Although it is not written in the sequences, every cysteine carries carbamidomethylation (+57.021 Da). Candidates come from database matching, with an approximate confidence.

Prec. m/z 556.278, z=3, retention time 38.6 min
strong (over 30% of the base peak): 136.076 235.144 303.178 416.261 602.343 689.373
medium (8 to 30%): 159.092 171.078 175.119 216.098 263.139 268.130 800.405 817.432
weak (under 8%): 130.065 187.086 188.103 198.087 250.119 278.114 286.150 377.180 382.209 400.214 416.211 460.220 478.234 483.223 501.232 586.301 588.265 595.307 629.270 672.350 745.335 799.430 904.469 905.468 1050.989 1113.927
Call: VYNTPSTSQSWLQR 99%
Mods: none | Chemical formula: C73H111N21O24 | Monoisotopic mass: 1665.8111 Da | Protein match: Zinc finger protein AEBP2 (AEBP2, Q6ZN18) | Stretches of unproven order: V1-Y2, P5-T7
Fragment matches:
mz,ion
175.12,y1
303.18,y2
416.26,y3
602.34,y4
689.37,y5
817.43,y6
904.47,y7
595.31,y10(2+)
263.14,b2
377.18,b3
478.23,b4
286.15,y2-NH3
672.35,y5-NH3
799.43,y6-H2O
800.41,y6-NH3
400.21,y6-H2O(2+)
586.30,y10-H2O(2+)
460.22,b4-H2O
235.14,a2
188.10,NT-CO internal
198.09,NT-H2O internal
216.10,NT internal
250.12,YN-CO internal
278.11,YN internal
501.23,PSTSQ internal
588.27,PSTSQS internal
136.08,immonium Y
159.09,immonium W
905.47,y7 13C

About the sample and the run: Organism of origin: Homo sapiens. Peptides were generated by digestion with trypsin. The experiment used HCD for fragmentation.